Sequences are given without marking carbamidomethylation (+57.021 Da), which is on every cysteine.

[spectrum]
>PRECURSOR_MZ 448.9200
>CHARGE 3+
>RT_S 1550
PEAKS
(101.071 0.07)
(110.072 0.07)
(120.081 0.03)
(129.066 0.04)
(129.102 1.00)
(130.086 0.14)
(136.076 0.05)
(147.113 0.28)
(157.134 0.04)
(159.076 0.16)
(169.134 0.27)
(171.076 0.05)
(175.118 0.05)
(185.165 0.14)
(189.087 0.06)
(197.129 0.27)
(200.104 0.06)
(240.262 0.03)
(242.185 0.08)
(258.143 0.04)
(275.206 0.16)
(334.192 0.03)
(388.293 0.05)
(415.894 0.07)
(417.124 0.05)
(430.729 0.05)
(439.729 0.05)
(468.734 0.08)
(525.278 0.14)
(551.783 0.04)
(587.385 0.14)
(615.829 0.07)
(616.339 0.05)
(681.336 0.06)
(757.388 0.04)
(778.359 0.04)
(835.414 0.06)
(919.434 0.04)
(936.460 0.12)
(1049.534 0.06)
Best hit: VPVITSSKEEQK
Probability correct: 0.90
Modified residues: none
Elemental formula: C58H101N15O21
Calculated mass: 1343.7296 Da
Error: +6.3 ppm
Intensity explained: 61%
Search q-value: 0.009
Source protein: BTB/POZ domain-containing adapter for CUL3-mediated RhoA degradation protein 3 (KCTD10, Q9H3F6)
Location: 140-151
Organism: Homo sapiens
Order not shown by the fragments: S6-Q11
Assignments: y1 at 147.113, y7 at 835.414, y8 at 936.460, y8^2 at 468.734, y9 at 1049.534, y9^2 at 525.278, y11^3 at 415.894, b2 at 197.129, y1-H2O at 129.102, y1-NH3 at 130.086, y2-NH3 at 258.143, y8-NH3 at 919.434, a2 at 169.134, imm. Q at 101.071

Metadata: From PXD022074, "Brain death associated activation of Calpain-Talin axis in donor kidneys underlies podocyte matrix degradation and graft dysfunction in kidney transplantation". Sampled organism(s): Homo sapiens. Sample conditions: run type: fraction series; material: kidney cortex biopsy, pooled; fraction: gel slice 17. The digesting enzyme was trypsin. The instrument in this experiment was Q Exactive HF.